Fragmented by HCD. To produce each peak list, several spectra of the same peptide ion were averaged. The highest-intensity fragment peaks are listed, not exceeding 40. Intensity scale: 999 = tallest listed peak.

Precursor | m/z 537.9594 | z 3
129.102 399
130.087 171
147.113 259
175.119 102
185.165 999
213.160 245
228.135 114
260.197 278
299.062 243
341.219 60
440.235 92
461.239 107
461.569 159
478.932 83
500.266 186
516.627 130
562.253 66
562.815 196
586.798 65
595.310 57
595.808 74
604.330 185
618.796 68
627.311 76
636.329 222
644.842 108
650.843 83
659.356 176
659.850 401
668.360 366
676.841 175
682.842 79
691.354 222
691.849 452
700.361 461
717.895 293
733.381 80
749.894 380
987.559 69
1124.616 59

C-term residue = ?
K, lysine.

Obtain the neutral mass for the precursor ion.
1610.856 Da; that is (m/z − 1.00728) times 3.

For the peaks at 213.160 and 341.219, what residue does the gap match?
Subtraction gives 128.059, which matches the residue mass of glutamine (Q) (128.059).

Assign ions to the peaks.
147.113 y(1) +K | 260.197 y(2) +I | 987.559 y(8) | 1124.616 y(9) +H | 562.815 y(9)²⁺ | 636.329 y(10)²⁺ +M[Oxidation] | 700.361 y(11)²⁺ +Q | 749.894 y(12)²⁺ +V | 213.160 b(2) +IV | 341.219 b(3) +Q | 676.841 b(11)²⁺ | 733.381 b(12)²⁺ +I | 129.102 y(1)-H2O | 130.087 y(1)-NH3 | 500.266 y(4)-H2O | 604.330 y(10)-CH4SO²⁺ | 668.360 y(11)-CH4SO²⁺ | 691.354 y(11)-H2O²⁺ | 691.849 y(11)-NH3²⁺ | 717.895 y(12)-CH4SO²⁺ | 461.239 b(8)-NH3²⁺ | 185.165 a(2) | 516.627 p-CH4SO³⁺ | 228.135 internal VQ

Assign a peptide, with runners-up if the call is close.
IVQM[Oxidation]HANKREEIK, very strong

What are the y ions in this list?
y1, y2, y8, y9, y10, y11 and y12.

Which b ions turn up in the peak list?
b2, b3, b11 and b12.

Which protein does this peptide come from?
Elongation factor G (fusA, P0A6M8), residues 363 to 375.

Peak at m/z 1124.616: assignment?
The identity of the m/z 1124.616 peak is y(9): the last 9 residues (HANKREEIK), charge 1+.